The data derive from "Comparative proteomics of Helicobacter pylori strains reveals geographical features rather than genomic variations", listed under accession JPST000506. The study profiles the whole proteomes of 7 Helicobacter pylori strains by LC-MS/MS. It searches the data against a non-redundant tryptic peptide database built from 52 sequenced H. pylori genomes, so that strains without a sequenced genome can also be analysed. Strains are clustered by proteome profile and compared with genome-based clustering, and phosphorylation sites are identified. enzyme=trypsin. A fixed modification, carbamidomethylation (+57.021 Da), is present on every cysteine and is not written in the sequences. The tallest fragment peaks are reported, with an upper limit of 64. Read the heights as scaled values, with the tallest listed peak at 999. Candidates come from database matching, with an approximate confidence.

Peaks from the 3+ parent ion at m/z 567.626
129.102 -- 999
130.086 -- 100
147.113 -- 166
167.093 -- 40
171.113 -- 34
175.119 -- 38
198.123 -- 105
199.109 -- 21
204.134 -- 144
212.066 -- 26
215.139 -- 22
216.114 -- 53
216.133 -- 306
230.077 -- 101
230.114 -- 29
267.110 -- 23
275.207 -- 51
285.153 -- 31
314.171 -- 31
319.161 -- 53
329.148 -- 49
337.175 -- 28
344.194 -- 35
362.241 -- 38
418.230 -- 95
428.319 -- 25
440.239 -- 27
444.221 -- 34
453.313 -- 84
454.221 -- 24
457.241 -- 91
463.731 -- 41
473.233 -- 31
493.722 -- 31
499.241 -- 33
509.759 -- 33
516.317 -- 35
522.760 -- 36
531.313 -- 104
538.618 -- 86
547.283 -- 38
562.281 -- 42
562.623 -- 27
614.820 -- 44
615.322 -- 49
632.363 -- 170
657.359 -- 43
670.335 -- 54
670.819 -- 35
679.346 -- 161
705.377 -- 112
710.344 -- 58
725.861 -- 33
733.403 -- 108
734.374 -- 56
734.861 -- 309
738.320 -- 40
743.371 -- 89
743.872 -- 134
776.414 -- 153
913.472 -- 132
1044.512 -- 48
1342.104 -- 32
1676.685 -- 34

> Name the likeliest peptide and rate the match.
SKQEALMHADEVSKK
Certainty: very strong, 99%

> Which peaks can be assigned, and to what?
m/z 129.102: y1-H2O
m/z 130.086: y1-NH3
m/z 147.113: y1
m/z 198.123: b2-H2O
m/z 199.109: b2-NH3
m/z 216.133: b2
m/z 275.207: y2
m/z 314.171: EAL internal
m/z 344.194: b3
m/z 362.241: y3
m/z 454.221: b8-H2O^2+
m/z 457.241: y8^2+
m/z 473.233: b4
m/z 522.760: y9^2+
m/z 538.618: y14^3+
m/z 614.820: y11^2+
m/z 615.322: y11^2+ iso1
m/z 657.359: b6
m/z 670.335: y12-H2O^2+
m/z 679.346: y12^2+
m/z 705.377: y6
m/z 734.374: y13-H2O^2+
m/z 734.861: y13-NH3^2+
m/z 743.371: y13^2+
m/z 743.872: y13^2+ iso1
m/z 776.414: y7
m/z 913.472: y8
m/z 1044.512: y9